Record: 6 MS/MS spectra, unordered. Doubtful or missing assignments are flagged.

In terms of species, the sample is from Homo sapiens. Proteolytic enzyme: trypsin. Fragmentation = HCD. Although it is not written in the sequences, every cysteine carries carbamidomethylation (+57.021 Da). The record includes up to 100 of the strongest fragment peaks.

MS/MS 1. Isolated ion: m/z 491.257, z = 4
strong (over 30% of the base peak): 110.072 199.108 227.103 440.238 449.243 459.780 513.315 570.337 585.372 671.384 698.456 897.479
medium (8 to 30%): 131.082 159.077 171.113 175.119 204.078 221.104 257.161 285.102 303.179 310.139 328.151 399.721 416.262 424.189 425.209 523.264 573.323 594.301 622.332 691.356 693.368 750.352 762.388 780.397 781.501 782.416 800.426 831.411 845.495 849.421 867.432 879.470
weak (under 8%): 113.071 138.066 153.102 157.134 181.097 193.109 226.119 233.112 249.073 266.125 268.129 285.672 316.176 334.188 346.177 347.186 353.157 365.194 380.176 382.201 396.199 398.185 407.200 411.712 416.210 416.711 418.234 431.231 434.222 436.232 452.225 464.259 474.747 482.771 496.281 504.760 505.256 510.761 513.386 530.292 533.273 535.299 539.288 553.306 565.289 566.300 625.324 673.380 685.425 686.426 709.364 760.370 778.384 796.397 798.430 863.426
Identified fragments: 110.072 -> Imm-H | 131.082 -> a2 | 159.077 -> b2 | 171.113 -> int(VA) | 175.119 -> y1 | 181.097 -> int(PT-H2O) | 199.108 -> int(PT) | 227.103 -> int(PE) | 257.161 -> y4^2+ | 266.125 -> int(AGH) | 285.672 -> y5^2+ | 303.179 -> y2 | 310.139 -> int(TPE-H2O) | 328.151 -> int(TPE) | 347.186 -> b8^2+ | 353.157 -> int(SAGH) | 365.194 -> int(AGHV) | 416.262 -> y3 | 434.222 -> b10^2+ | 440.238 -> y8-H2O^2+ | 449.243 -> y8^2+ | 505.256 -> b6-H2O | 513.315 -> y4 | 523.264 -> b6 | 533.273 -> b12^2+ | 539.288 -> y10-H2O^2+ | 553.306 -> y5-NH3 | 570.337 -> y5 | 594.301 -> b7 | 671.384 -> y6 | 693.368 -> b8 | 762.388 -> b9-H2O | 780.397 -> b9 | 782.416 -> y7-H2O | 800.426 -> y7 | 849.421 -> b10-H2O | 867.432 -> b10 | 879.470 -> y8-H2O | 897.479 -> y8
Top hit: ASAGHVAVSSPTPETGPLQR
Posterior probability: 99%
Molecular formula: C83H136N26O29; Matched intensity: 63%; Protein: Condensin-2 complex subunit D3 (NCAPD3, P42695)

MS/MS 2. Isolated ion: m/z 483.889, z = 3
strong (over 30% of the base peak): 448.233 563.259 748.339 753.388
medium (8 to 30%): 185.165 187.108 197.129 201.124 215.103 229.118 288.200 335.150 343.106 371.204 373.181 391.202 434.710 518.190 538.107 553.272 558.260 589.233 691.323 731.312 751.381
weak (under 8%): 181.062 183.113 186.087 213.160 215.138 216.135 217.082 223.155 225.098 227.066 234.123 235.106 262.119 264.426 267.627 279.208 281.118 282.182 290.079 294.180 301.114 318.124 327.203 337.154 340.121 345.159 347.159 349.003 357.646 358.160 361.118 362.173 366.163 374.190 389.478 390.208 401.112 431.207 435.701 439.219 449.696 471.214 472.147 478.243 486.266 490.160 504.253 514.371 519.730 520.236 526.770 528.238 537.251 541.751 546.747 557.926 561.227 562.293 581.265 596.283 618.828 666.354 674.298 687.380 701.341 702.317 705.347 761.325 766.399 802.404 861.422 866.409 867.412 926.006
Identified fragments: 186.087 -> int(GQ) | 201.124 -> a2 | 229.118 -> b2 | 290.079 -> int(EC) | 301.114 -> int(GQD) | 318.124 -> y2-NH3 | 335.150 -> y2 | 337.154 -> y5-H2O^2+ | 343.106 -> int(ECA-H2O) | 345.159 -> int(CAL) | 358.160 -> b3 | 361.118 -> int(ECA) | 366.163 -> y6-NH3^2+ | 431.207 -> y3-NH3 | 448.233 -> y3 | 490.160 -> int(EECA) | 518.190 -> b4 | 546.747 -> y9^2+ | 563.259 -> y4 | 589.233 -> b5 | 674.298 -> y5-NH3 | 691.323 -> y5 | 702.317 -> b6 | 731.312 -> y6-NH3 | 748.339 -> y6 | 861.422 -> y7
Top hit: VEECALGQDLCR
Posterior probability: 99%
Molecular formula: C57H96N18O22S2; Matched intensity: 46%; Protein: Urokinase plasminogen activator surface receptor (PLAUR, Q03405)

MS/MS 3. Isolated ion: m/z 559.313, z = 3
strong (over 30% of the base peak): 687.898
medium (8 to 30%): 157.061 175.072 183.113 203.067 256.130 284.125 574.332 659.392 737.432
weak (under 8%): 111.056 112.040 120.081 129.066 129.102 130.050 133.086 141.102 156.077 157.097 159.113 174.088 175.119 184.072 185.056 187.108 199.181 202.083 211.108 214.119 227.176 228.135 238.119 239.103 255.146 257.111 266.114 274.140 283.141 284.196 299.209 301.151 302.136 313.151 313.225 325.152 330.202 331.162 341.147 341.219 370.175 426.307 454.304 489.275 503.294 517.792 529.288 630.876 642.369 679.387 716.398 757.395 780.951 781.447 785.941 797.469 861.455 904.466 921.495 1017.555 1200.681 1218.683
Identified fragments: 120.081 -> Imm-F | 129.102 -> int(VG-CO) | 157.097 -> int(VG) | 159.113 -> int(SV-CO) | 174.088 -> a2 | 175.119 -> y1 | 184.072 -> b2-H2O | 185.056 -> b2-NH3 | 187.108 -> int(SV) | 199.181 -> int(LL-CO) | 202.083 -> b2 | 214.119 -> int(VGG) | 227.176 -> int(LL) | 228.135 -> int(GGL) | 283.141 -> b3-H2O | 284.125 -> b3-NH3 | 284.196 -> int(GLL) | 301.151 -> b3 | 330.202 -> y5^2+ | 341.147 -> b4-NH3 | 341.219 -> int(GGLL) | 489.275 -> int(LLFD) | 517.792 -> y8^2+ | 529.288 -> y4-NH3 | 574.332 -> y9^2+ | 630.876 -> y10^2+ | 642.369 -> y5-NH3 | 659.392 -> y5 | 679.387 -> y12-NH3^2+ | 687.898 -> y12^2+ | 737.432 -> y13^2+ | 757.395 -> y6-NH3 | 780.951 -> y14^2+ | 781.447 -> y14^2+ isotope | 904.466 -> y7-NH3 | 921.495 -> y7 | 1017.555 -> y8-NH3
Top hit: NSVGGLLLFDITNRR via the M+1 peak
Posterior probability: 50%
Competing matches: N(+0.98)SVGGLLLFDITNRR (confidence 40%)
Deamidation and a 13C precursor both add about 1 Da.
Protein: Ras-related protein Rab-39B (RAB39B, Q96DA2)

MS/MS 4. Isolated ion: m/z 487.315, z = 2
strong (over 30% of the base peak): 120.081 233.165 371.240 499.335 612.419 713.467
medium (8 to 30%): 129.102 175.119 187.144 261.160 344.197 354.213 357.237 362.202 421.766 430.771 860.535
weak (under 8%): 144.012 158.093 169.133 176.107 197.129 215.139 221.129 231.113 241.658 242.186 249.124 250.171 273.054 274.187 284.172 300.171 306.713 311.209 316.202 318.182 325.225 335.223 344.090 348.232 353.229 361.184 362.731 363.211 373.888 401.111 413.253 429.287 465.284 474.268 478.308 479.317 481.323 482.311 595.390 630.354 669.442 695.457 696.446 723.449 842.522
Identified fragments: 120.081 -> Imm-F | 158.093 -> y1-NH3 | 169.133 -> int(PV-CO) | 175.119 -> y1 | 187.144 -> int(TL-CO) | 197.129 -> int(PV) | 215.139 -> int(TL) | 221.129 -> int(FT-CO) | 231.113 -> int(FT-H2O) | 233.165 -> a2 | 241.658 -> y4-NH3^2+ | 242.186 -> int(LK) | 249.124 -> int(FT) | 250.171 -> y4^2+ | 261.160 -> b2 | 274.187 -> y2 | 306.713 -> y5^2+ | 325.225 -> int(KPV) | 344.197 -> b3-H2O | 348.232 -> y6-H2O^2+ | 353.229 -> y3-H2O | 354.213 -> y3-NH3 | 357.237 -> y6^2+ | 371.240 -> y3 | 421.766 -> y7-H2O^2+ | 430.771 -> y7^2+ | 478.308 -> parent-H2O^2+ | 481.323 -> y4-H2O | 482.311 -> y4-NH3 | 499.335 -> y4 | 595.390 -> y5-NH3 | 612.419 -> y5 | 695.457 -> y6-H2O | 696.446 -> y6-NH3 | 713.467 -> y6 | 842.522 -> y7-H2O | 860.535 -> y7
Top hit: IFTLKPVR
Posterior probability: 99%
Molecular formula: C47H80N12O10; Matched intensity: 86%; Protein: Nucleoporin SEH1 (SEH1L, Q96EE3)

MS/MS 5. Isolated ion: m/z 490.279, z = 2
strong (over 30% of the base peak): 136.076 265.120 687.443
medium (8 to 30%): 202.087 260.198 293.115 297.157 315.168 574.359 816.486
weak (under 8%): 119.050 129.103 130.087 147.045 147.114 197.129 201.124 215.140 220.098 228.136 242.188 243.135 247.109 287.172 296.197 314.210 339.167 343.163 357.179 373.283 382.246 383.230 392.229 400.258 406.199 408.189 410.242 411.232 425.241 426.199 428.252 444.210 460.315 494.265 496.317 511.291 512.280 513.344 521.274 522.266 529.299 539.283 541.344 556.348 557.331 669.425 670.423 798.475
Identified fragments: 129.103 -> y1-H2O | 130.087 -> y1-NH3 | 136.076 -> Imm-Y | 147.114 -> y1 | 201.124 -> int(SL) | 215.140 -> int(EL-CO) | 228.136 -> int(LN) | 242.188 -> y2-H2O | 243.135 -> int(EL) | 260.198 -> y2 | 265.120 -> a2 | 293.115 -> b2 | 296.197 -> int(SLL-H2O) | 297.157 -> int(LNS-H2O) | 314.210 -> int(SLL) | 315.168 -> int(LNS) | 339.167 -> int(ELN-H2O) | 357.179 -> int(ELN) | 373.283 -> y3 | 406.199 -> b3 | 428.252 -> int(LNSL) | 444.210 -> int(ELNS) | 460.315 -> y4 | 556.348 -> y5-H2O | 557.331 -> y5-NH3 | 574.359 -> y5 | 670.423 -> y6-NH3 | 687.443 -> y6 | 798.475 -> y7-H2O | 816.486 -> y7
Top hit: YELNSLLK
Posterior probability: 99%
Molecular formula: C45H74N10O14; Matched intensity: 82%; Protein: Serpin B11 (SERPINB11, Q96P15)

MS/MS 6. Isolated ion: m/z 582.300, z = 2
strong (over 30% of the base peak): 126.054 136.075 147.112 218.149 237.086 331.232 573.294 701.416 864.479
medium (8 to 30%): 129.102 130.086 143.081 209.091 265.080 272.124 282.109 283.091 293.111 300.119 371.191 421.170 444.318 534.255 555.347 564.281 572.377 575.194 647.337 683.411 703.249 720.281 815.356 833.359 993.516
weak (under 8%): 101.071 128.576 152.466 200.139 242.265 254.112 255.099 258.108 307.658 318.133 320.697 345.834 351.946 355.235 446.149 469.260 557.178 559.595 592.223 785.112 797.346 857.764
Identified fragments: 101.071 -> Imm-Q | 129.102 -> y1-H2O | 130.086 -> y1-NH3 | 136.075 -> Imm-Y | 143.081 -> a1 | 147.112 -> y1 | 200.139 -> y2-H2O | 218.149 -> y2 | 258.108 -> int(EQ) | 272.124 -> a2 | 282.109 -> b2-H2O | 283.091 -> b2-NH3 | 293.111 -> int(EY) | 300.119 -> b2 | 331.232 -> y3 | 355.235 -> int(QLI) | 371.191 -> int(EQL) | 421.170 -> int(YEQ) | 444.318 -> y4 | 446.149 -> b3-NH3 | 534.255 -> int(YEQL) | 555.347 -> y5-NH3 | 572.377 -> y5 | 573.294 -> parent-H2O^2+ | 575.194 -> b4-NH3 | 592.223 -> b4 | 683.411 -> y6-H2O | 701.416 -> y6 | 703.249 -> b5-NH3 | 720.281 -> b5 | 815.356 -> b6-H2O | 833.359 -> b6 | 864.479 -> y7 | 993.516 -> y8
Top hit: (+42.01)-QEYEQLIAK
Posterior probability: 99%
Molecular formula: C52H82N12O18; Matched intensity: 75%; Protein: Keratin, type I cytoskeletal 9 (KRT9, P35527)